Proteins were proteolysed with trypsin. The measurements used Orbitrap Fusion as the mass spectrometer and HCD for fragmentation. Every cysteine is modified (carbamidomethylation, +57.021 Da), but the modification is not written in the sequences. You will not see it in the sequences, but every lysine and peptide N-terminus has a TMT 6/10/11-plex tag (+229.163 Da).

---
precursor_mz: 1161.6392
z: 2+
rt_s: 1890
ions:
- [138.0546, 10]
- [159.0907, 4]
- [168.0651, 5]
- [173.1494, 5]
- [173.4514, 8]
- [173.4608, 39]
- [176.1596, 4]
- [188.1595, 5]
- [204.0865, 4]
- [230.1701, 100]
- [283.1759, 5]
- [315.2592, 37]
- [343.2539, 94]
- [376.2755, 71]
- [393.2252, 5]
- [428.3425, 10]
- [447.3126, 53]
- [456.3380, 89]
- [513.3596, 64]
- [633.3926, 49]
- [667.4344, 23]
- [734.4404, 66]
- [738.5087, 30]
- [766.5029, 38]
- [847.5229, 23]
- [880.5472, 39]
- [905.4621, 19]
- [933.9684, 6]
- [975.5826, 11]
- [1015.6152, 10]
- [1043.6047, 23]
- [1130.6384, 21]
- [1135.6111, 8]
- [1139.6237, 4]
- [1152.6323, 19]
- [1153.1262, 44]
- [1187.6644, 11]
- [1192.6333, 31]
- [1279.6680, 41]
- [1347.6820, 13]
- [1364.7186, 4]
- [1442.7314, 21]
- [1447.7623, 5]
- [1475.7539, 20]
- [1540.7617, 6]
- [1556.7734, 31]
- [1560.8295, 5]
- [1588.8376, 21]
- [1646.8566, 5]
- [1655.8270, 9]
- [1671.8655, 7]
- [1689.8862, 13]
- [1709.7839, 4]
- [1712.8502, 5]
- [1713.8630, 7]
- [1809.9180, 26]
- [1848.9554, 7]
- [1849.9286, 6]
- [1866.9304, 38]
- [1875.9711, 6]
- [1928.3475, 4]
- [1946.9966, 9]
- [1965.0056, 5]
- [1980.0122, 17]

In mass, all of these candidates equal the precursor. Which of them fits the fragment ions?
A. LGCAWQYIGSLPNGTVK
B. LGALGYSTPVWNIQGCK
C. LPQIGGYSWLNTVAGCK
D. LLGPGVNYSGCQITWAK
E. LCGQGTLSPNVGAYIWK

D, LLGPGVNYSGCQITWAK. Per candidate, the matched b and y ions number 5 for A, 4 for B, 5 for C, 33 for D and 4 for E.

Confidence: very strong, 99%
Matched peaks:
* 159.09 = immonium W
* 230.17 = whole tag
* 315.26 = a1+
* 343.25 = b1+
* 376.28 = y1+
* 428.34 = a2+
* 447.31 = y2+
* 456.34 = b2+
* 513.36 = b3+
* 633.39 = y3+
* 667.43 = b5+
* 734.44 = y4+
* 738.51 = a6+
* 766.50 = b6+
* 847.52 = y5+
* 880.55 = b7+
* 905.46 = y14++
* 933.97 = y15++
* 975.58 = y6+
* 1015.62 = a8+
* 1043.60 = b8+
* 1130.64 = b9+
* 1135.61 = y7+
* 1152.63 = p-H2O++
* 1153.13 = p-NH3++
* 1187.66 = b10+
* 1192.63 = y8+
* 1279.67 = y9+
* 1347.68 = b11+
* 1442.73 = y10+
* 1447.76 = a12+
* 1475.75 = b12+
* 1556.77 = y11+
* 1588.84 = b13+
* 1655.83 = y12+
* 1671.87 = b14-H2O+
* 1689.89 = b14+
* 1712.85 = y13+
* 1713.86 = y13+ M+1
* 1809.92 = y14+
* 1866.93 = y15+
* 1875.97 = b15+
* 1947.00 = b16+
* 1980.01 = y16+